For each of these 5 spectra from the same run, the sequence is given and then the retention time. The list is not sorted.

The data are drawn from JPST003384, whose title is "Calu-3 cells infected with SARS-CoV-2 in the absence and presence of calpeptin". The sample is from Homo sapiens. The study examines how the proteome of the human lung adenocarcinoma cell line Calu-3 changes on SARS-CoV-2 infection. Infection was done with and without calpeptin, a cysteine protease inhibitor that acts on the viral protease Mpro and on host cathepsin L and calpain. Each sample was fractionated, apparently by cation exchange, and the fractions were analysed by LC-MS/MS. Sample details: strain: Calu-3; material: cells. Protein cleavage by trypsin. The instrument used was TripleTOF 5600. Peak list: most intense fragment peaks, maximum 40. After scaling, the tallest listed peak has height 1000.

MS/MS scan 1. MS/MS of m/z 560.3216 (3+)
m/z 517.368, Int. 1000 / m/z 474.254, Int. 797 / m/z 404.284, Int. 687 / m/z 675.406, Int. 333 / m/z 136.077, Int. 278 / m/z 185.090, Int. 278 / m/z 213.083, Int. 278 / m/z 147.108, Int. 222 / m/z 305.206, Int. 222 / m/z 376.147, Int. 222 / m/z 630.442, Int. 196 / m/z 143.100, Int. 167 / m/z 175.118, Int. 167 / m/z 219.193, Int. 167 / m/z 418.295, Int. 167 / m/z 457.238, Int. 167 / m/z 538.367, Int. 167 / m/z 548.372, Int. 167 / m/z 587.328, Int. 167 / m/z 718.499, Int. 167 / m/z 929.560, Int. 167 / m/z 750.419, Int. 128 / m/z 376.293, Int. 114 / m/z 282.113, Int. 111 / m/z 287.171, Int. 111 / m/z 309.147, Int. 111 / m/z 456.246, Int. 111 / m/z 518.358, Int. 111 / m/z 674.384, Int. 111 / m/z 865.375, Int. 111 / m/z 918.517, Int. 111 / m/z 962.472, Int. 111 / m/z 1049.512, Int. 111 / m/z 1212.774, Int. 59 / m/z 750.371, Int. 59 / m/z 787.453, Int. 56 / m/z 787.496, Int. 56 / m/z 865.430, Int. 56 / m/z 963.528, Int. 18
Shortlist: {"(+304.21)-VLLSPDYLPAMR": "almost certain, 99%"}
Assigned peaks:
m/z 517.368, Int. 1000 <b2> / m/z 474.254, Int. 797 <y4> / m/z 404.284, Int. 687 <b1> / m/z 675.406, Int. 333 <n/a> / m/z 136.077, Int. 278 <imm(Y)> / m/z 185.090, Int. 278 <n/a> / m/z 213.083, Int. 278 <n/a> / m/z 147.108, Int. 222 <n/a> / m/z 305.206, Int. 222 <n/a> / m/z 376.147, Int. 222 <n/a> / m/z 630.442, Int. 196 <b3> / m/z 143.100, Int. 167 <n/a> / m/z 175.118, Int. 167 <y1> / m/z 219.193, Int. 167 <n/a> / m/z 418.295, Int. 167 <n/a> / m/z 457.238, Int. 167 <n/a> / m/z 538.367, Int. 167 <n/a> / m/z 548.372, Int. 167 <n/a> / m/z 587.328, Int. 167 <y5> / m/z 718.499, Int. 167 <n/a> / m/z 929.560, Int. 167 <b6> / m/z 750.419, Int. 128 <n/a> / m/z 376.293, Int. 114 <a1> / m/z 282.113, Int. 111 <n/a> / m/z 287.171, Int. 111 <n/a> / m/z 309.147, Int. 111 <n/a> / m/z 456.246, Int. 111 <n/a> / m/z 518.358, Int. 111 <n/a> / m/z 674.384, Int. 111 <n/a> / m/z 865.375, Int. 111 <n/a> / m/z 918.517, Int. 111 <n/a> / m/z 962.472, Int. 111 <y8> / m/z 1049.512, Int. 111 <y9> / m/z 1212.774, Int. 59 <n/a> / m/z 750.371, Int. 59 <n/a> / m/z 787.453, Int. 56 <n/a> / m/z 787.496, Int. 56 <n/a> / m/z 865.430, Int. 56 <y7> / m/z 963.528, Int. 18 <n/a>
RT: 52.0 min

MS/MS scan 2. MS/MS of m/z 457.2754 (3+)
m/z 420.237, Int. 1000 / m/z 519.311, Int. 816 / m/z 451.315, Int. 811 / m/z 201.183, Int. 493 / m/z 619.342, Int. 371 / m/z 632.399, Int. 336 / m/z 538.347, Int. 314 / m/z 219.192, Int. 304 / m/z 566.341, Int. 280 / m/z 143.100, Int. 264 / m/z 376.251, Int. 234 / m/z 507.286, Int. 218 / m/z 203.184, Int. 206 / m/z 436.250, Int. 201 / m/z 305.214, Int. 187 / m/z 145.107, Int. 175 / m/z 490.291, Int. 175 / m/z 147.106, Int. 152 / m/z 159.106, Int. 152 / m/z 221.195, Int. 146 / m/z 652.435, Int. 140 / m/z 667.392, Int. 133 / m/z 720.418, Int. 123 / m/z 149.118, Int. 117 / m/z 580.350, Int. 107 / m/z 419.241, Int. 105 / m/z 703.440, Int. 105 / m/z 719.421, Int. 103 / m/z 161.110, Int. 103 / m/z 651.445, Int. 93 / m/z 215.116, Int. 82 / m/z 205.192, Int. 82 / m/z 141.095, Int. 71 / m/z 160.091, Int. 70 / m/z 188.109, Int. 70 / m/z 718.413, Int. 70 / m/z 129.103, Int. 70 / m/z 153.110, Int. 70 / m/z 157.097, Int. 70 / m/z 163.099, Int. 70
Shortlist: {"(+304.21)-DVIATDK(+304.21)": "almost certain, 99%"}
Assigned peaks:
m/z 420.237, Int. 1000 <b1> / m/z 519.311, Int. 816 <b2> / m/z 451.315, Int. 811 <y1> / m/z 201.183, Int. 493 <n/a> / m/z 619.342, Int. 371 <n/a> / m/z 632.399, Int. 336 <b3> / m/z 538.347, Int. 314 <n/a> / m/z 219.192, Int. 304 <n/a> / m/z 566.341, Int. 280 <y2> / m/z 143.100, Int. 264 <n/a> / m/z 376.251, Int. 234 <n/a> / m/z 507.286, Int. 218 <n/a> / m/z 203.184, Int. 206 <n/a> / m/z 436.250, Int. 201 <n/a> / m/z 305.214, Int. 187 <intact tag> / m/z 145.107, Int. 175 <n/a> / m/z 490.291, Int. 175 <n/a> / m/z 147.106, Int. 152 <n/a> / m/z 159.106, Int. 152 <n/a> / m/z 221.195, Int. 146 <n/a> / m/z 652.435, Int. 140 <n/a> / m/z 667.392, Int. 133 <y3> / m/z 720.418, Int. 123 <y4-H2O> / m/z 149.118, Int. 117 <n/a> / m/z 580.350, Int. 107 <n/a> / m/z 419.241, Int. 105 <n/a> / m/z 703.440, Int. 105 <b4> / m/z 719.421, Int. 103 <n/a> / m/z 161.110, Int. 103 <n/a> / m/z 651.445, Int. 93 <n/a> / m/z 215.116, Int. 82 <n/a> / m/z 205.192, Int. 82 <n/a> / m/z 141.095, Int. 71 <n/a> / m/z 160.091, Int. 70 <n/a> / m/z 188.109, Int. 70 <n/a> / m/z 718.413, Int. 70 <n/a> / m/z 129.103, Int. 70 <n/a> / m/z 153.110, Int. 70 <n/a> / m/z 157.097, Int. 70 <n/a> / m/z 163.099, Int. 70 <n/a>
RT: 30.4 min

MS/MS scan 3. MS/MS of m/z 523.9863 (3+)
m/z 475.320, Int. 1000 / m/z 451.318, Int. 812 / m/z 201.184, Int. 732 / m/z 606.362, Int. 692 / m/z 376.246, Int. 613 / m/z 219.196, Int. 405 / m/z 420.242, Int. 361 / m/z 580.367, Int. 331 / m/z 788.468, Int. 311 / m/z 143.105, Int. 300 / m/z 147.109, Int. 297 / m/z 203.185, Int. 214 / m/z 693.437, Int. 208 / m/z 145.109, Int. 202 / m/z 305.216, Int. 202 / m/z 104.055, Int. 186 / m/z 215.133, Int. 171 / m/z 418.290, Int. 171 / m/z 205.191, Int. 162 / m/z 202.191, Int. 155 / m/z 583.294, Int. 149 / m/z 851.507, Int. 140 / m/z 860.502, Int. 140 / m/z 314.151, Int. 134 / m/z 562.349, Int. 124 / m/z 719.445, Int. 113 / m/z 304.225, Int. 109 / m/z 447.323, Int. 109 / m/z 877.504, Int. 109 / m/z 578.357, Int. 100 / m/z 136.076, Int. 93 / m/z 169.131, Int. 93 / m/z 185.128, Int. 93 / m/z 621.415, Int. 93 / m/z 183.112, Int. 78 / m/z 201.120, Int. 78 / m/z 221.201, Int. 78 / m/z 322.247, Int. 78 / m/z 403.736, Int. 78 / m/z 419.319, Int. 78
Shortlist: {"(+304.21)-AVMISAIEK(+304.21)": "almost certain, 99%"}
Assigned peaks:
m/z 475.320, Int. 1000 <b2> / m/z 451.318, Int. 812 <y1> / m/z 201.184, Int. 732 <n/a> / m/z 606.362, Int. 692 <b3> / m/z 376.246, Int. 613 <b1> / m/z 219.196, Int. 405 <n/a> / m/z 420.242, Int. 361 <n/a> / m/z 580.367, Int. 331 <y2> / m/z 788.468, Int. 311 <b5-H2O> / m/z 143.105, Int. 300 <n/a> / m/z 147.109, Int. 297 <n/a> / m/z 203.185, Int. 214 <n/a> / m/z 693.437, Int. 208 <y3> / m/z 145.109, Int. 202 <n/a> / m/z 305.216, Int. 202 <n/a> / m/z 104.055, Int. 186 <imm(M)> / m/z 215.133, Int. 171 <n/a> / m/z 418.290, Int. 171 <n/a> / m/z 205.191, Int. 162 <n/a> / m/z 202.191, Int. 155 <n/a> / m/z 583.294, Int. 149 <n/a> / m/z 851.507, Int. 140 <y5> / m/z 860.502, Int. 140 <n/a> / m/z 314.151, Int. 134 <n/a> / m/z 562.349, Int. 124 <y2-H2O> / m/z 719.445, Int. 113 <b4> / m/z 304.225, Int. 109 <n/a> / m/z 447.323, Int. 109 <a2> / m/z 877.504, Int. 109 <b6> / m/z 578.357, Int. 100 <a3> / m/z 136.076, Int. 93 <n/a> / m/z 169.131, Int. 93 <n/a> / m/z 185.128, Int. 93 <internal AI> / m/z 621.415, Int. 93 <n/a> / m/z 183.112, Int. 78 <n/a> / m/z 201.120, Int. 78 <n/a> / m/z 221.201, Int. 78 <n/a> / m/z 322.247, Int. 78 <n/a> / m/z 403.736, Int. 78 <n/a> / m/z 419.319, Int. 78 <n/a>
RT: 43.9 min

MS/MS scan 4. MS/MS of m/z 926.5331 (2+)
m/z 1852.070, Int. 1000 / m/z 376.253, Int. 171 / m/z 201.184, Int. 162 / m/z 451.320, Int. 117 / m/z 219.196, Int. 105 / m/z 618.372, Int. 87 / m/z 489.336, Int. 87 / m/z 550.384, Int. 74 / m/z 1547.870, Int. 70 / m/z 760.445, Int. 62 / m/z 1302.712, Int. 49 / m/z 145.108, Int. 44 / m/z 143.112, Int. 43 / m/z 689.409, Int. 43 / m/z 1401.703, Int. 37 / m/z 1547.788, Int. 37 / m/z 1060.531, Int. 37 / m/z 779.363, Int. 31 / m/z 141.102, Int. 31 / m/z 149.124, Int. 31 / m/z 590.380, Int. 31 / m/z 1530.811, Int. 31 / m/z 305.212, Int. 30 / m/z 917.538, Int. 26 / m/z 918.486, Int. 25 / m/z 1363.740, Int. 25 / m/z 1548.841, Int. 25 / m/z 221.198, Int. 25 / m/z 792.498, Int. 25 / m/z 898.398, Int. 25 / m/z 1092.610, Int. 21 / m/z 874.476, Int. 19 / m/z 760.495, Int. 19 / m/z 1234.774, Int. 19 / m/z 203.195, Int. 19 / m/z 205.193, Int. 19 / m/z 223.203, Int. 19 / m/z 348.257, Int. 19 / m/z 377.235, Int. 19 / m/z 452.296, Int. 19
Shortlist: {"(+304.21)-ALEAANGELEVK(+304.21)": "almost certain, 99%"}
Assigned peaks:
m/z 1852.070, Int. 1000 <n/a> / m/z 376.253, Int. 171 <b1> / m/z 201.184, Int. 162 <n/a> / m/z 451.320, Int. 117 <y1> / m/z 219.196, Int. 105 <n/a> / m/z 618.372, Int. 87 <b3> / m/z 489.336, Int. 87 <b2> / m/z 550.384, Int. 74 <y2> / m/z 1547.870, Int. 70 <n/a> / m/z 760.445, Int. 62 <b5> / m/z 1302.712, Int. 49 <n/a> / m/z 145.108, Int. 44 <n/a> / m/z 143.112, Int. 43 <n/a> / m/z 689.409, Int. 43 <b4> / m/z 1401.703, Int. 37 <n/a> / m/z 1547.788, Int. 37 <n/a> / m/z 1060.531, Int. 37 <b8> / m/z 779.363, Int. 31 <n/a> / m/z 141.102, Int. 31 <n/a> / m/z 149.124, Int. 31 <n/a> / m/z 590.380, Int. 31 <a3> / m/z 1530.811, Int. 31 <n/a> / m/z 305.212, Int. 30 <intact tag> / m/z 917.538, Int. 26 <p-H2O 2+> / m/z 918.486, Int. 25 <n/a> / m/z 1363.740, Int. 25 <y10> / m/z 1548.841, Int. 25 <n/a> / m/z 221.198, Int. 25 <n/a> / m/z 792.498, Int. 25 <y4> / m/z 898.398, Int. 25 <n/a> / m/z 1092.610, Int. 21 <y7> / m/z 874.476, Int. 19 <b6> / m/z 760.495, Int. 19 <n/a> / m/z 1234.774, Int. 19 <n/a> / m/z 203.195, Int. 19 <n/a> / m/z 205.193, Int. 19 <n/a> / m/z 223.203, Int. 19 <n/a> / m/z 348.257, Int. 19 <a1> / m/z 377.235, Int. 19 <n/a> / m/z 452.296, Int. 19 <n/a>
RT: 40.3 min

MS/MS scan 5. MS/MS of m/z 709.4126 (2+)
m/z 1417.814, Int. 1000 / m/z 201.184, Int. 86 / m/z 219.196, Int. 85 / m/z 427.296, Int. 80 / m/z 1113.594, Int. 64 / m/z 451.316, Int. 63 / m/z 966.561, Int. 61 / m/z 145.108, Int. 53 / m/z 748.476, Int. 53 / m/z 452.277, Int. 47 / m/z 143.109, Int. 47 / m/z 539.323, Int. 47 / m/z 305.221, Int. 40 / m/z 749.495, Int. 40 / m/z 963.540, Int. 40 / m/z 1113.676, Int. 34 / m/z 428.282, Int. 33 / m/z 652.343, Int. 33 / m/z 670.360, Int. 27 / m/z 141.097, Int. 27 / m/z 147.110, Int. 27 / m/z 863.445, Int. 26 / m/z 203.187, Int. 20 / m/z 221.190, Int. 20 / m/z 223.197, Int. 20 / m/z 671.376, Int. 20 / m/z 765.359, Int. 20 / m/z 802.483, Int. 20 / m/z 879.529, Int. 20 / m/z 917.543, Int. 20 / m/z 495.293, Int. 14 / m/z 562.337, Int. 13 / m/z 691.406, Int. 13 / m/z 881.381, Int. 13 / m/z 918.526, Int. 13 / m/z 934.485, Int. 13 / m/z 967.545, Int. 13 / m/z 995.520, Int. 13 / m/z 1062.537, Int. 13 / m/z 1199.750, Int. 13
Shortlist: {"(+304.21)-FSMPSLK(+304.21)": "highly likely, 90%"}
Assigned peaks:
m/z 1417.814, Int. 1000 <n/a> / m/z 201.184, Int. 86 <n/a> / m/z 219.196, Int. 85 <n/a> / m/z 427.296, Int. 80 <n/a> / m/z 1113.594, Int. 64 <n/a> / m/z 451.316, Int. 63 <y1> / m/z 966.561, Int. 61 <y6> / m/z 145.108, Int. 53 <n/a> / m/z 748.476, Int. 53 <y4> / m/z 452.277, Int. 47 <b1> / m/z 143.109, Int. 47 <n/a> / m/z 539.323, Int. 47 <b2> / m/z 305.221, Int. 40 <n/a> / m/z 749.495, Int. 40 <n/a> / m/z 963.540, Int. 40 <n/a> / m/z 1113.676, Int. 34 <n/a> / m/z 428.282, Int. 33 <n/a> / m/z 652.343, Int. 33 <b3-H2O> / m/z 670.360, Int. 27 <b3> / m/z 141.097, Int. 27 <n/a> / m/z 147.110, Int. 27 <n/a> / m/z 863.445, Int. 26 <n/a> / m/z 203.187, Int. 20 <n/a> / m/z 221.190, Int. 20 <n/a> / m/z 223.197, Int. 20 <n/a> / m/z 671.376, Int. 20 <n/a> / m/z 765.359, Int. 20 <n/a> / m/z 802.483, Int. 20 <n/a> / m/z 879.529, Int. 20 <y5> / m/z 917.543, Int. 20 <n/a> / m/z 495.293, Int. 14 <n/a> / m/z 562.337, Int. 13 <n/a> / m/z 691.406, Int. 13 <n/a> / m/z 881.381, Int. 13 <n/a> / m/z 918.526, Int. 13 <n/a> / m/z 934.485, Int. 13 <n/a> / m/z 967.545, Int. 13 <n/a> / m/z 995.520, Int. 13 <n/a> / m/z 1062.537, Int. 13 <n/a> / m/z 1199.750, Int. 13 <n/a>
RT: 43.6 min